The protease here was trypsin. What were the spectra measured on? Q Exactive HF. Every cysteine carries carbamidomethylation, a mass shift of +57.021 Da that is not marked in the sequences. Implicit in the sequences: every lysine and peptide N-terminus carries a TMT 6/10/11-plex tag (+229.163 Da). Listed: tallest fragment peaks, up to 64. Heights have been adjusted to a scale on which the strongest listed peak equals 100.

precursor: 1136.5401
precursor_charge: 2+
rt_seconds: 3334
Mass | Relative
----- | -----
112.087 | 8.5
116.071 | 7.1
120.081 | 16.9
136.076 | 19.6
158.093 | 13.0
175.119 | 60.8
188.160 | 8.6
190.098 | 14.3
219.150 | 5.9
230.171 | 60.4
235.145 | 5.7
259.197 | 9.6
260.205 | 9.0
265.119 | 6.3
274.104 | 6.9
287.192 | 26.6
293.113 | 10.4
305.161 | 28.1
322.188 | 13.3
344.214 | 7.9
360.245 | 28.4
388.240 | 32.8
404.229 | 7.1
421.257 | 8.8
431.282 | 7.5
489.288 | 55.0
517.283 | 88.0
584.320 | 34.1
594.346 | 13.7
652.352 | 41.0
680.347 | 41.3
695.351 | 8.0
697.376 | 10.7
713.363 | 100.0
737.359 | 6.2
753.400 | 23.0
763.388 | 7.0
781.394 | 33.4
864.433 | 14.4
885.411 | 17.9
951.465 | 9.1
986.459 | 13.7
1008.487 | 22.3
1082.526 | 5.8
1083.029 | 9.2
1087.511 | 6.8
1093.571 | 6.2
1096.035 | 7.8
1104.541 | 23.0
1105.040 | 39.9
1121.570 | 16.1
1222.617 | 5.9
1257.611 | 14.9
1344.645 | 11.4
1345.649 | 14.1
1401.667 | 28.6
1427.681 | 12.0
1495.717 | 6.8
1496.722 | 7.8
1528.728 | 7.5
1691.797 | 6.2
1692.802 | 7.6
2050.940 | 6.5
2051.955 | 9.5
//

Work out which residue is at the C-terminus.
Arginine, R.

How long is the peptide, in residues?
Residue count: 18.

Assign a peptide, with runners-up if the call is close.
GTEYTM(+15.99)SGLTTGDEYVFR
Assignment confidence: 0.99

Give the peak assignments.
112.087 imm(R-17), 120.081 imm(F), 136.076 imm(Y), 158.093 y(1)-17, 175.119 y(1), 230.171 tag ion, 259.197 a(1), 265.119 internal-YT, 274.104 internal-TGD, 287.192 b(1), 293.113 internal-EY, 305.161 y(2)-17, 322.188 y(2), 360.245 a(2), 388.240 b(2), 404.229 y(3)-17, 421.257 y(3), 489.288 a(3), 517.283 b(3), 584.320 y(4), 652.352 a(4), 680.347 b(4), 695.351 y(5)-18, 713.363 y(5), 753.400 a(5), 763.388 b(5)-18, 781.394 b(5), 864.433 b(6)-64, 885.411 y(7), 951.465 b(7)-64, 986.459 y(8), 1008.487 b(8)-64, 1087.511 y(9), 1104.541 p-64(2+), 1105.040 p-64(2+) 13C, 1121.570 b(9)-64, 1222.617 b(10)-64, 1257.611 y(11), 1344.645 y(12), 1345.649 y(12) 13C, 1427.681 y(13)-64, 1495.717 b(13)-64, 1496.722 b(13)-64 13C, 1528.728 y(14)-64, 1691.797 y(15)-64, 1692.802 y(15)-64 13C

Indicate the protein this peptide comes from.
Titin (Ttn, A2ASS6), residues 27928 to 27945.

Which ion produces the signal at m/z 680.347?
Peak at m/z 680.347, assigned b(4): the first 4 residues (GTEY), charge 1+.